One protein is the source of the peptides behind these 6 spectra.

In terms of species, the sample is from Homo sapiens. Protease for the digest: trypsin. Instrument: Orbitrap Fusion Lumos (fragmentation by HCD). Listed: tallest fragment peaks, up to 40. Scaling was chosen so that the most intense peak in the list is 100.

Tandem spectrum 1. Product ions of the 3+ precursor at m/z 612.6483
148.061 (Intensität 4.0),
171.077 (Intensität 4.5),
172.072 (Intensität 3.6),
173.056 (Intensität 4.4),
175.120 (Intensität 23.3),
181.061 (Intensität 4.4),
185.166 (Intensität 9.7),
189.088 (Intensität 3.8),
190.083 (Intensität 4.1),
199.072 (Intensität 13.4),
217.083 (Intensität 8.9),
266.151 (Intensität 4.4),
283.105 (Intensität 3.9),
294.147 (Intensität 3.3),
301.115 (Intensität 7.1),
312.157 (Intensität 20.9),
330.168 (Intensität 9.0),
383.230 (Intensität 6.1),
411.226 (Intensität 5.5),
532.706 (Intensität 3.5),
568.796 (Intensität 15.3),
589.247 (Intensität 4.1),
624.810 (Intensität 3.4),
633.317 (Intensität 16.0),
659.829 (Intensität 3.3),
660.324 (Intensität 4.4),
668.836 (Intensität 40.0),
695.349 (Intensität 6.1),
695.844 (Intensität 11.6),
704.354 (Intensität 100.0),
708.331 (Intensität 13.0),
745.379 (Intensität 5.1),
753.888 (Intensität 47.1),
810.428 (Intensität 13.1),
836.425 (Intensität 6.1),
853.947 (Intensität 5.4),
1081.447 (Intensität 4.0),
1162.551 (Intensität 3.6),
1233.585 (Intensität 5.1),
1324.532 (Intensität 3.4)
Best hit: ESLVAAESGRKPYTGDR 99%
Peak annotations: y1 at 175.120, y6 at 708.331, y7 at 836.425, y10 2+ at 568.796, y11 2+ at 633.317, y12 2+ at 668.836, y13 2+ at 704.354, y14 2+ at 753.888, y15 2+ at 810.428, y16 2+ at 853.947, b2 at 217.083, b3 at 330.168, y12-H2O 2+ at 659.829, y12-NH3 2+ at 660.324, y13-H2O 2+ at 695.349, y13-NH3 2+ at 695.844, b2-H2O at 199.072, b3-H2O at 312.157, b4-H2O at 411.226, a2 at 189.088, internal GD at 173.056

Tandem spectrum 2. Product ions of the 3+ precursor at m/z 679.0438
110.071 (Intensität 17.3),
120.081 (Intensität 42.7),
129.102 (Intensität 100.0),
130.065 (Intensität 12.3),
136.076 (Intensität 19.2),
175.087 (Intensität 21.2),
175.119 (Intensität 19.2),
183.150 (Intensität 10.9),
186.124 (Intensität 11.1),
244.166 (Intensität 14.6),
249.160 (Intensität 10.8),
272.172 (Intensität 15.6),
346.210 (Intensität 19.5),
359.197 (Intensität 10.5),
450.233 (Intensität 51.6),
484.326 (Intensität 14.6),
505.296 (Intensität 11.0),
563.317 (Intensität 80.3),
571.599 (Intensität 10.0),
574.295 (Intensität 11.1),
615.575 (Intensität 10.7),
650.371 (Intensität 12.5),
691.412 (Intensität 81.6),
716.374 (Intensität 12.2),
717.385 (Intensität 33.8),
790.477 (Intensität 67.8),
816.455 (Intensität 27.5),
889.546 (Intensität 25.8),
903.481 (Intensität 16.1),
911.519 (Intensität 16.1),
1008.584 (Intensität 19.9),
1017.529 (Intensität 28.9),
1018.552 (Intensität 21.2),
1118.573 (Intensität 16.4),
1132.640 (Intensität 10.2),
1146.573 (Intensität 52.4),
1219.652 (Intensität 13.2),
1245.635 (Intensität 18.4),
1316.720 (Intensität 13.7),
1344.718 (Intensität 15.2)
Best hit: FRLWNVSNEVVKLSTSR 99%
Peak annotations: y1 at 175.119, y4 at 450.233, y5 at 563.317, y6 at 691.412, y6 2+ at 346.210, y7 at 790.477, y8 at 889.546, y10 at 1132.640, b5 at 717.385, b5 2+ at 359.197, b6 at 816.455, b7 at 903.481, b8 at 1017.529, b9 at 1146.573, b10 at 1245.635, b11 at 1344.718, a9 at 1118.573, a11 at 1316.720, imm. F at 120.081

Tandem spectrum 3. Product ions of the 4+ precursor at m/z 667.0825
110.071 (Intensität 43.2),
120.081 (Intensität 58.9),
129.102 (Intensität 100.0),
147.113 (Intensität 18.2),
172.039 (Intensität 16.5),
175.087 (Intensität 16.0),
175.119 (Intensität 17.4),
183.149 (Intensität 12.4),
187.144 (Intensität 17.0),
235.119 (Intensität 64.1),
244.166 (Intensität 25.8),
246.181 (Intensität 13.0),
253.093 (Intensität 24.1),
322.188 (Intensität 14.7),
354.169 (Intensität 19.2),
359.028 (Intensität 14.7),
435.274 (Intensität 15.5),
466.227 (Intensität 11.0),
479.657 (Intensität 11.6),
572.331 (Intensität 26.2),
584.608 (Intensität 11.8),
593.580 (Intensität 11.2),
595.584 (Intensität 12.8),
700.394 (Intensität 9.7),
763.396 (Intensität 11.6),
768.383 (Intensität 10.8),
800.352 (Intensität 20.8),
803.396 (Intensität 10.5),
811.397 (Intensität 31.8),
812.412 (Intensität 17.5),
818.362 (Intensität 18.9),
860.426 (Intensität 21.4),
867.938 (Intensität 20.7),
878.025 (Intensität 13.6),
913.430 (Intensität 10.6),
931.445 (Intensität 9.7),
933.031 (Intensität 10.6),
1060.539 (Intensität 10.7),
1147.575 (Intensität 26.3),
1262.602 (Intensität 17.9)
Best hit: HPHDPSFLLSGSKDSSLC[+57.0215]QHLFR 99%
Peak annotations: y1 at 175.119, y2 at 322.188, y3 at 435.274, y4 at 572.331, y5 at 700.394, y6 at 860.426, y8 at 1060.539, y9 at 1147.575, y10 at 1262.602, y14 2+ at 811.397, y15 2+ at 867.938, b2 at 235.119, b7 at 818.362, b8 at 931.445, b8 2+ at 466.227, b15 2+ at 803.396, b3-H2O at 354.169, b7-H2O at 800.352, b8-H2O at 913.430, internal HD at 253.093, imm. H at 110.071, imm. F at 120.081

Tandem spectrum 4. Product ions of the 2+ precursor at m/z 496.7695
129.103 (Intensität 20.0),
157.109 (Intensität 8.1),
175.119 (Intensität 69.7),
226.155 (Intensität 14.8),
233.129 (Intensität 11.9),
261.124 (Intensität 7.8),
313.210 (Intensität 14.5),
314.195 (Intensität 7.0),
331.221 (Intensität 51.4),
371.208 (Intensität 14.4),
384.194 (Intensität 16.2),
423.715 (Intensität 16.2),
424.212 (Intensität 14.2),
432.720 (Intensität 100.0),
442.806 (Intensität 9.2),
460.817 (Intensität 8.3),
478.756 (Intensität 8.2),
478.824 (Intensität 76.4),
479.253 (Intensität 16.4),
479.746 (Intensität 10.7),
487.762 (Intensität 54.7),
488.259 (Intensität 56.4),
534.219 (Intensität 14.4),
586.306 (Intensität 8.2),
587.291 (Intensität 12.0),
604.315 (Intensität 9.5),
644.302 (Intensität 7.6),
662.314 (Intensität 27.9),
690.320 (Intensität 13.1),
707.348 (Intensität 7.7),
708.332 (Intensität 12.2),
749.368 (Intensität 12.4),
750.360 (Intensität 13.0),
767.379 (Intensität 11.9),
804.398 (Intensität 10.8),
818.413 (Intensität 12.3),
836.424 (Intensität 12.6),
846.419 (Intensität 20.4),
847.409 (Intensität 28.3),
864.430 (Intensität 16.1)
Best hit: KPYTGDRR 99%
Peak annotations: y1 at 175.119, y2 at 331.221, y5 at 604.315, y6 at 767.379, y6 2+ at 384.194, y7 at 864.430, y7 2+ at 432.720, b2 at 226.155, b6 at 662.314, b7 at 818.413, y1-H2O at 157.109, y2-H2O at 313.210, y2-NH3 at 314.195, y5-H2O at 586.306, y5-NH3 at 587.291, y6-H2O at 749.368, y6-NH3 at 750.360, y7-H2O at 846.419, y7-NH3 at 847.409, y7-H2O 2+ at 423.715, y7-NH3 2+ at 424.212, b3-H2O at 371.208, b6-H2O at 644.302, prec-H2O 2+ at 487.762, prec-NH3 2+ at 488.259, internal PY-CO at 233.129, internal PY at 261.124, internal PYTGD at 534.219, internal PYTGDR at 690.320

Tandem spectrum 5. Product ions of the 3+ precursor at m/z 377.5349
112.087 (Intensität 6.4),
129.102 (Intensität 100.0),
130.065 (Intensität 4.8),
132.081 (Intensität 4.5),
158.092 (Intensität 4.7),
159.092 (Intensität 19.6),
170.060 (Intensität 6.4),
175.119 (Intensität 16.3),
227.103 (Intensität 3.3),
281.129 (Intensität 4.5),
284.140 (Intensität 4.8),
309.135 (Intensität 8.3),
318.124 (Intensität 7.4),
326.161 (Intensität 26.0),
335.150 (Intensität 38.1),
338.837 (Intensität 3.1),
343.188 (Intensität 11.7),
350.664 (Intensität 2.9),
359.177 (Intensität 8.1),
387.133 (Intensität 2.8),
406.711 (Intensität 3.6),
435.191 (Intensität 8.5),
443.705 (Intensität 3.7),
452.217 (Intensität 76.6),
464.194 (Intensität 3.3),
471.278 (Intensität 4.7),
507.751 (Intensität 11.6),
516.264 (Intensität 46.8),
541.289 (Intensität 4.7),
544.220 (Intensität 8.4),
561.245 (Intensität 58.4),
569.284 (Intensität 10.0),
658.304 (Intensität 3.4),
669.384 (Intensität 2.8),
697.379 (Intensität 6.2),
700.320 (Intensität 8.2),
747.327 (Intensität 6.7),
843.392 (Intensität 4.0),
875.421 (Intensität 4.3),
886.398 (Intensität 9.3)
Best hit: VKWRPEC[+57.0215]R 99%
Peak annotations: y1 at 175.119, y2 at 335.150, y3 at 464.194, y4 at 561.245, y4 2+ at 281.129, y5 2+ at 359.177, y6 2+ at 452.217, y7 2+ at 516.264, y1-NH3 at 158.092, y2-NH3 at 318.124, y4-NH3 at 544.220, y5-NH3 at 700.320, y5-NH3 2+ at 350.664, y6-NH3 at 886.398, y6-NH3 2+ at 443.705, y7-NH3 2+ at 507.751, internal PE at 227.103, internal WR at 343.188, internal PEC[+57.0215] at 387.133, internal WRPE at 569.284, imm. R-NH3 at 112.087, imm. W at 159.092

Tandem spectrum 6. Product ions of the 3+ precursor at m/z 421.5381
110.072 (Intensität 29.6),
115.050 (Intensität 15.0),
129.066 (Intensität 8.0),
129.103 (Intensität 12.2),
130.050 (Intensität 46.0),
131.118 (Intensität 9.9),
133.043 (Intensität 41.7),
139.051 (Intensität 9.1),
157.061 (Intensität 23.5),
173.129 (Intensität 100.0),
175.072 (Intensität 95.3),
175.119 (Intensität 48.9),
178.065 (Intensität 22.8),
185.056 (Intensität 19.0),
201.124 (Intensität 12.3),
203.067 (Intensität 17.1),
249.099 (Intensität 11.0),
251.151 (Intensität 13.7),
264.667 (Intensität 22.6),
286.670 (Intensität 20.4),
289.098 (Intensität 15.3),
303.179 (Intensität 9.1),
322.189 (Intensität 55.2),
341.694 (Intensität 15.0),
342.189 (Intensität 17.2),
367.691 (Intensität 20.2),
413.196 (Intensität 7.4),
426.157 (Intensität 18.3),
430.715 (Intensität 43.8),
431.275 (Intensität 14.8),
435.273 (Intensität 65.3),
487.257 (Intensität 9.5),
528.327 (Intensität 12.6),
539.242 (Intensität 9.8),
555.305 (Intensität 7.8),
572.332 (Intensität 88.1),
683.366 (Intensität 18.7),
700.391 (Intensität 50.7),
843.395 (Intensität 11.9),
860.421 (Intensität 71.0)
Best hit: DSSLC[+57.0215]QHLFR 99%
Peak annotations: y1 at 175.119, y2 at 322.189, y3 at 435.273, y4 at 572.332, y4 2+ at 286.670, y5 at 700.391, y6 at 860.421, y6 2+ at 430.715, y7 2+ at 487.257, b2 at 203.067, y4-NH3 at 555.305, y5-NH3 at 683.366, y5-NH3 2+ at 342.189, y6-NH3 at 843.395, b2-H2O at 185.056, a2 at 175.072, internal SL-CO at 173.129, internal SL at 201.124, internal HL at 251.151, internal C[+57.0215]Q at 289.098, internal C[+57.0215]QH at 426.157, internal LC[+57.0215]QH at 539.242, imm. H at 110.072, imm. C(cam) at 133.043

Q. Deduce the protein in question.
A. GATOR2 complex protein WDR24 (WDR24, Q96S15).

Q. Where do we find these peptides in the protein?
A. VKWRPECR (257-264), HPHDPSFLLSGSKDSSLCQHLFR (307-329), DSSLCQHLFR (320-329), ESLVAAESGRKPYTGDR (357-373), KPYTGDRR (367-374), FRLWNVSNEVVKLSTSR (687-703).

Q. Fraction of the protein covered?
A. The sequence coverage is 66 of 790 residues, equal to 8%.